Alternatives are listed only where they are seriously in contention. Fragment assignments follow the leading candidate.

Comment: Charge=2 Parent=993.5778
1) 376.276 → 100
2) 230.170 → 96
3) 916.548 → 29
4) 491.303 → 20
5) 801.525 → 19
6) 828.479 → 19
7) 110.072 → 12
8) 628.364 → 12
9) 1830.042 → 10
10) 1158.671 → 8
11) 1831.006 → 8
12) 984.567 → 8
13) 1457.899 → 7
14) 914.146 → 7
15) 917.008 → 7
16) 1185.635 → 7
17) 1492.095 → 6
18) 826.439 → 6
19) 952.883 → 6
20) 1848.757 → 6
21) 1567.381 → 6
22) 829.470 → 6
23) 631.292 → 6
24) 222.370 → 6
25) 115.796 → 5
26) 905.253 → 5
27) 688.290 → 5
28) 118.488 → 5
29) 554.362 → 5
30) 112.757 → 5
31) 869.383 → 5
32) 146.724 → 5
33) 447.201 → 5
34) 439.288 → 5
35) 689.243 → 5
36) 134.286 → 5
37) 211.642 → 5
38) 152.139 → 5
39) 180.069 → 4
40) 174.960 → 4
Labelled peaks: 376.276 [y1], 491.303 [y2], 628.364 [y3], 828.479 [y5], 1185.635 [y8], 829.470 [y10(2+)], 801.525 [b3], 916.548 [b4], 1158.671 [b6], 984.567 [precursor-H2O(2+)], 110.072 [imm H], 230.170 [whole tag]
Best match: (tmt)-VK(tmt)DDIESLHDK(tmt) (prob. 0.99)
Chemical formula: C79[13C]12H151N18[15N]3O27 | Precursor mass error: +0.4 ppm | Explained intensity: 67% | Cleavages seen: 7 of 10 | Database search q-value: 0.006 | Protein's organism: Mus musculus | Observed mass: 1985.141 Da | Residues whose order the peaks leave open: K2-D3, I5-E6, S7-L8

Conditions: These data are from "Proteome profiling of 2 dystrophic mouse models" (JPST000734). Taxon: Mus musculus. Experimental condition: strain: C57BL/6 background; material: tibialis anterior muscle; health: mixed: healthy and Duchenne muscular dystrophy models; multiplexed genotypes: wild type, mdx, mdx52 (3 mice each); fraction: IEF fraction 64. The digesting enzyme was trypsin. Spectra were recorded on Q Exactive using HCD fragmentation.